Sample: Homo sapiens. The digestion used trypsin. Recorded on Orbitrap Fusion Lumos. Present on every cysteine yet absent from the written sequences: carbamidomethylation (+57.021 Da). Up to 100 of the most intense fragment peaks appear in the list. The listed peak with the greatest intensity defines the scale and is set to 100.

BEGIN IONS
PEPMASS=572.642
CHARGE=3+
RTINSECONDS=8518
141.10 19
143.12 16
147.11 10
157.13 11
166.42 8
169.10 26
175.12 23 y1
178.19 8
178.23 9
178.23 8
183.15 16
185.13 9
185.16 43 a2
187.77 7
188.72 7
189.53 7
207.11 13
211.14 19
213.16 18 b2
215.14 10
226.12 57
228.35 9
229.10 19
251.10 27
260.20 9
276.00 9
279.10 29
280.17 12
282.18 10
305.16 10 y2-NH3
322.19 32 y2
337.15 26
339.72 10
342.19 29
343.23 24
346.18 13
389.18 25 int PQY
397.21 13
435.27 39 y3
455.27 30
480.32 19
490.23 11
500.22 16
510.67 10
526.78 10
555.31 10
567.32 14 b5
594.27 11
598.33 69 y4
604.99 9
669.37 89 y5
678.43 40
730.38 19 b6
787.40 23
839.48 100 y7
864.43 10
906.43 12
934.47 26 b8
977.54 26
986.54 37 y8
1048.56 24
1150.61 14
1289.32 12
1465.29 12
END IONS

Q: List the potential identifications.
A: VIEPQYFGLAYLFR [99%]

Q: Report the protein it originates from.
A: Leucine-rich PPR motif-containing protein, mitochondrial (LRPPRC, P42704), residues 1210 to 1223.

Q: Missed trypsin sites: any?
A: None were missed.

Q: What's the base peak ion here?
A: Identity of m/z 839.48: y7 - the last 7 residues (GLAYLFR), charge 1+.